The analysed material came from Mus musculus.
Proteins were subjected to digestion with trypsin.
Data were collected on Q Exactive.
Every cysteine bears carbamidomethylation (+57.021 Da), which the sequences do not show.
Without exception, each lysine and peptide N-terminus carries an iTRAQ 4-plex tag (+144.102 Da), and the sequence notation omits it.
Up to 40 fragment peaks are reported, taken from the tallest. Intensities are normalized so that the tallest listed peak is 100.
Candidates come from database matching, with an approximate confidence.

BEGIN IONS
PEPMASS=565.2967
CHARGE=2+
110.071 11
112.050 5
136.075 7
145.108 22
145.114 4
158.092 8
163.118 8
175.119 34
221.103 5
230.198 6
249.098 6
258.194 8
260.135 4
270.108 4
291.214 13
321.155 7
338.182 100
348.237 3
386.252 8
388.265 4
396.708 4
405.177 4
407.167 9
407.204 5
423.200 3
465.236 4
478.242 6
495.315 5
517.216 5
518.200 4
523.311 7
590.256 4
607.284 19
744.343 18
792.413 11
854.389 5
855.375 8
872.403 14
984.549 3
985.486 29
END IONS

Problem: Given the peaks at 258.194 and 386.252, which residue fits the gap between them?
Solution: Observed 128.058, residue mass 128.059, matched to glutamine (Q).

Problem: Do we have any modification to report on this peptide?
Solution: Negative.

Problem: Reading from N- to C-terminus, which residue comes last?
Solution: The residue is arginine (R).

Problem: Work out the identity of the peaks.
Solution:
* 110.071 = immonium H
* 136.075 = immonium Y
* 145.108 = cleaved tag
* 158.092 = y1-NH3
* 175.119 = y1
* 230.198 = a1
* 258.194 = b1
* 270.108 = GPD internal
* 321.155 = y2-NH3
* 338.182 = y2
* 386.252 = b2
* 396.708 = b6^2
* 407.167 = HGPD internal
* 478.242 = b7^2
* 495.315 = a3
* 523.311 = b3
* 590.256 = y5-NH3
* 607.284 = y5
* 744.343 = y6
* 792.413 = b6
* 854.389 = y7-H2O
* 855.375 = y7-NH3
* 872.403 = y7

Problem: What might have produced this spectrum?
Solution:
1. IQHGPDYR, probability 98%

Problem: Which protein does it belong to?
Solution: Sodium/potassium-transporting ATPase subunit beta-3 (Atp1b3, P97370), residues 135 to 142.

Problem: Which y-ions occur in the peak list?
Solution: y1, y2, y5, y6 and y7.